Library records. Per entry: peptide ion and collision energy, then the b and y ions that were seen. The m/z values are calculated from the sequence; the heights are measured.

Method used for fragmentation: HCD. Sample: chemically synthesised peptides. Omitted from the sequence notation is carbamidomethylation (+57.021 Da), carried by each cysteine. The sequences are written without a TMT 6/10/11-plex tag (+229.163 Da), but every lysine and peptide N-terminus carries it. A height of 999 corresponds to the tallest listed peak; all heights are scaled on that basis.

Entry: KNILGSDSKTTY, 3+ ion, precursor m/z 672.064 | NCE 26
(283.129, 31) y(2)
(294.218, 114) b(1)++
(351.239, 198) b(2)++
(407.781, 739) b(3)++
(464.323, 999) b(4)++
(492.834, 323) b(5)++
(536.350, 187) b(6)++
(587.428, 42) b(1)
(593.863, 968) b(7)++
(637.379, 73) b(8)++
(741.434, 42) y(4)
(828.466, 323) y(5)
(943.493, 73) y(6)
(1030.525, 62) y(7)
(1087.547, 333) y(8)
(1200.631, 146) y(9)

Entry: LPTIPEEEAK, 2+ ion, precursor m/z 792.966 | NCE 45
(343.254, 999) b(1)
(376.276, 380) y(1)
(440.307, 100) b(2)
(447.313, 290) y(2)
(541.355, 220) b(3)
(576.355, 120) y(3)
(654.439, 30) b(4)
(705.398, 100) y(4)
(834.441, 50) y(5)
(931.493, 240) y(6)
(1044.578, 10) y(7)
(1242.678, 10) y(9)

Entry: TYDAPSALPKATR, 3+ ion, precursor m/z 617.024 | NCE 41
(175.119, 290) y(1)
(276.167, 40) y(2)
(331.218, 190) b(1)
(347.204, 50) y(3)
(401.261, 150) y(5)++
(457.803, 50) y(6)++
(493.321, 30) y(7)++
(494.281, 110) b(2)
(536.837, 30) y(8)++
(585.364, 270) y(9)++
(609.308, 999) b(3)
(620.882, 430) y(10)++
(678.396, 40) y(11)++
(680.345, 619) b(4)
(704.462, 30) y(4)
(751.935, 30) b(10)++
(759.927, 80) y(12)++
(777.398, 60) b(5)
(787.453, 40) b(11)++
(801.514, 450) y(5)
(837.977, 60) b(12)++
(864.430, 180) b(6)
(914.598, 90) y(6)
(935.467, 250) b(7)
(985.636, 90) y(7)
(1048.551, 90) b(8)
(1072.668, 110) y(8)
(1169.720, 360) y(9)
(1240.757, 80) y(10)
(1355.784, 50) y(11)

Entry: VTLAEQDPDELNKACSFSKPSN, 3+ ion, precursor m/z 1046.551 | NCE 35
(220.093, 29) y(2)
(317.146, 88) y(3)
(329.239, 397) b(1)
(430.286, 309) b(2)
(543.370, 279) b(3)
(614.407, 279) b(4)
(674.403, 73) y(4)
(743.450, 294) b(5)
(761.435, 103) y(5)
(792.434, 73) y(10)++
(849.456, 73) y(11)++
(871.509, 162) b(6)
(905.998, 59) y(12)++
(908.504, 73) y(6)
(956.525, 103) b(13)++
(970.519, 235) y(13)++
(986.536, 999) b(7)
(992.044, 59) b(14)++
(995.536, 73) y(7)
(1072.059, 29) b(15)++
(1076.559, 514) y(15)++
(1155.567, 88) y(8)
(1198.102, 29) y(17)++
(1198.615, 176) b(9)
(1226.604, 103) y(9)
(1232.625, 44) b(18)++
(1262.623, 44) y(18)++
(1298.142, 29) y(19)++
(1327.658, 59) b(10)
(1405.208, 29) y(21)++
(1440.742, 29) b(11)

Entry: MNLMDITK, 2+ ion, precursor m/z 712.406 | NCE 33
(361.211, 529) b(1)
(376.276, 559) y(1)
(475.254, 450) b(2)
(477.323, 519) y(2)
(588.338, 380) b(3)
(590.407, 999) y(3)
(705.434, 450) y(4)
(719.378, 300) b(4)
(834.405, 899) b(5)
(836.475, 320) y(5)
(947.489, 190) b(6)
(949.559, 160) y(6)
(1048.537, 110) b(7)
(1063.602, 230) y(7)

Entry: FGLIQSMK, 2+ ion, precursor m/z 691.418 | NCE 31
(376.276, 589) y(1)
(377.239, 609) b(1)
(434.260, 400) b(2)
(507.316, 310) y(2)
(547.344, 919) b(3)
(594.348, 729) y(3)
(660.428, 879) b(4)
(722.407, 999) y(4)
(788.487, 509) b(5)
(835.491, 789) y(5)
(875.519, 290) b(6)
(948.575, 240) y(6)
(1005.596, 839) y(7)
(1006.559, 440) b(7)

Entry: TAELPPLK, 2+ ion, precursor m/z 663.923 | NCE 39
(331.218, 160) b(1)
(342.236, 40) y(4)++
(376.276, 230) y(1)
(402.255, 140) b(2)
(489.360, 40) y(2)
(531.298, 809) b(3)
(586.413, 260) y(3)
(644.382, 490) b(4)
(683.465, 999) y(4)
(741.434, 50) b(5)
(796.549, 90) y(5)
(925.592, 20) y(6)
(951.571, 20) b(7)
(996.629, 30) y(7)

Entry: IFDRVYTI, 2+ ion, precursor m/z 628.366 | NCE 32
(132.102, 150) y(1)
(233.150, 599) y(2)
(343.254, 569) b(1)
(381.229, 569) b(4)++
(396.213, 70) y(3)
(430.763, 240) b(5)++
(490.323, 170) b(2)
(512.295, 420) b(6)++
(562.819, 609) b(7)++
(605.350, 949) b(3)
(651.382, 999) y(5)
(766.409, 80) y(6)
(913.478, 579) y(7)

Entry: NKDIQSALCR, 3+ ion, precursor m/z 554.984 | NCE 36
(175.119, 389) y(1)
(344.213, 55) b(1)
(351.239, 55) b(2)++
(408.753, 999) b(3)++
(465.295, 166) b(4)++
(529.324, 222) b(5)++
(572.840, 278) b(6)++
(606.303, 111) y(5)
(608.359, 389) b(7)++
(660.369, 166) y(9)++
(664.901, 222) b(8)++
(734.361, 166) y(6)
(744.916, 222) b(9)++
(847.445, 333) y(7)

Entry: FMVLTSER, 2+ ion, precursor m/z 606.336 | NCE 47
(175.119, 999) y(1)
(304.162, 90) y(2)
(377.239, 629) b(1)
(391.194, 80) y(3)
(492.241, 60) y(4)
(508.279, 659) b(2)
(605.325, 50) y(5)
(607.348, 450) b(3)
(704.394, 40) y(6)
(720.432, 100) b(4)
(821.479, 30) b(5)
(835.434, 40) y(7)